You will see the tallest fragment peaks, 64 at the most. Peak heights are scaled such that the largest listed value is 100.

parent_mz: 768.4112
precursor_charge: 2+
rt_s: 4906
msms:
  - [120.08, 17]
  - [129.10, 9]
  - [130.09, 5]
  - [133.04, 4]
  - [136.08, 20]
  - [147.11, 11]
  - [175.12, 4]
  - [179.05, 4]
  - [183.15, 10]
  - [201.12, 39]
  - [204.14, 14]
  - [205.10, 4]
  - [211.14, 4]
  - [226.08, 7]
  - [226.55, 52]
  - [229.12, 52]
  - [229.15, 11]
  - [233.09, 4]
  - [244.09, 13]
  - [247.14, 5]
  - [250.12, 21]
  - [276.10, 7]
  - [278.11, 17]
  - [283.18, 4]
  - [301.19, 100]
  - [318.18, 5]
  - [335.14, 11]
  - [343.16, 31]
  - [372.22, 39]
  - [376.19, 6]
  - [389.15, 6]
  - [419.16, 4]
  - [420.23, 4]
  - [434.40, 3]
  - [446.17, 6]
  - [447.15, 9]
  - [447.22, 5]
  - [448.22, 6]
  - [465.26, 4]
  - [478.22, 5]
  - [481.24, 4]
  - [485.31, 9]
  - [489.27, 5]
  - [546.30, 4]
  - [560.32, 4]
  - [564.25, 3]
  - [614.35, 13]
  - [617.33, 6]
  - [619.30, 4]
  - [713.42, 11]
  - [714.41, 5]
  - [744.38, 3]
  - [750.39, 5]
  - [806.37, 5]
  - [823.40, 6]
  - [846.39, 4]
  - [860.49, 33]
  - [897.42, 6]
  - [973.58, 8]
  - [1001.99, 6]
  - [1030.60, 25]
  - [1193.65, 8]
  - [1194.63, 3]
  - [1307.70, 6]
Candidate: VENYGIFVEIAPGK
Est. probability: 0.99
Mods: none | Calculated mass: 1534.8031 Da | Precursor mass error: +3.1 ppm | Intensity explained: 73% | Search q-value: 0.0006 | Protein match: Polyribonucleotide nucleotidyltransferase (pnp, A0ABX5QTR9) | Order not shown by the fragments: V1-E2
Ions assigned: 147.11 [y1], 204.14 [y2], 301.19 [y3], 372.22 [y4], 485.31 [y5], 614.35 [y6], 713.42 [y7], 860.49 [y8], 973.58 [y9], 1030.60 [y10], 1193.65 [y11], 1307.70 [y12], 229.12 [b2], 343.16 [b3], 823.40 [b7], 129.10 [y1-H2O], 130.09 [y1-NH3], 283.18 [y3-H2O], 806.37 [b7-NH3], 201.12 [a2], 226.08 [int(EN-H2O)], 244.09 [int(EN)], 247.14 [int(FV)], 250.12 [int(NY-CO)], 278.11 [int(NY)], 318.18 [int(GIF)], 335.14 [int(NYG)], 376.19 [int(FVE)], 448.22 [int(NYGI)], 481.24 [int(YGIF)], 489.27 [int(IFVE)], 120.08 [immonium F], 136.08 [immonium Y]

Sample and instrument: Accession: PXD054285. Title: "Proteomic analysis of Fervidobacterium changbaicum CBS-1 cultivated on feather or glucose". The sample derives from Fervidobacterium changbaicum. Sample conditions: strain: CBS-1; genome: CP026721. Protease for the digest: trypsin. Instrument of acquisition: Orbitrap Exploris 480.